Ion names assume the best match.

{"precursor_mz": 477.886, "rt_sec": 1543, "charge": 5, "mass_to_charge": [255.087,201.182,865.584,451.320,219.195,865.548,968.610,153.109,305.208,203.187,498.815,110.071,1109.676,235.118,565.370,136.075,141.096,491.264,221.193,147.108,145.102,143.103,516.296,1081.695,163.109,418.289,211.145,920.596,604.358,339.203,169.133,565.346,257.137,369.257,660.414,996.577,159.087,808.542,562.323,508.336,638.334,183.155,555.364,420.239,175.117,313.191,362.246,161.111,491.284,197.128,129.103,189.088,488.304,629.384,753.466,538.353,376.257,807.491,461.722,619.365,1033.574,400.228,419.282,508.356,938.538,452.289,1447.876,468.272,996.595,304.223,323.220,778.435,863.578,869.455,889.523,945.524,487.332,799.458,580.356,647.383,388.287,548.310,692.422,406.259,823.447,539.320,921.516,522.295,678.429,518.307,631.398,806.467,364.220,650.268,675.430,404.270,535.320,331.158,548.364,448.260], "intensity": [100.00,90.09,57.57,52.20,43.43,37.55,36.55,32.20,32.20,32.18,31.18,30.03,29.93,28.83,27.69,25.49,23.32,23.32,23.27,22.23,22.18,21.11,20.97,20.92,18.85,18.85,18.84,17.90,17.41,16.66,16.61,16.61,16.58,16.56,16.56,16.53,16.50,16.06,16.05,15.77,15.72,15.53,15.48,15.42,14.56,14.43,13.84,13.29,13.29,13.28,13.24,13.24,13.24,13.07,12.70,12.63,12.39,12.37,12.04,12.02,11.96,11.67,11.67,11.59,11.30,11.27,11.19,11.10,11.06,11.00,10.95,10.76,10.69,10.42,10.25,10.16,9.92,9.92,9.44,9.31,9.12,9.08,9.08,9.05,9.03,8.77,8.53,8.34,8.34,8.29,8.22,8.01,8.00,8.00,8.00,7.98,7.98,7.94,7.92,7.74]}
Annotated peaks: 451.320 y1 | 508.336 y2 | 565.370 y3 | 678.429 y4 | 807.491 y5 | 938.538 y6 | 369.257 b1^2 | 808.542 b2 | 865.584 b3 | 996.595 b4 | 498.815 b4^2 | 1109.676 b5 | 660.414 b7^2 | 1447.876 b8 | 921.516 y6-17 | 968.610 a4 | 1081.695 a5 | 305.208 cleaved tag
First choice: [iTRAQ8plex]-K[iTRAQ8plex]AGMIPLQMELGGK[iTRAQ8plex]
How sure: secure
Bonds covered: 12 of 13
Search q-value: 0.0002
Neutral mass: 2384.394 Da
Order not fixed by the main ion series: P6-L7

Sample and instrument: Sampled organism(s): Arachis hypogaea. Recorded for this sample: run type: fraction series; material: shell; extract: high-pH reversed-phase peptide fraction; itraq channels: mixed treatment conditions. Proteolysis was carried out with trypsin. For these measurements the instrument was TripleTOF 5600.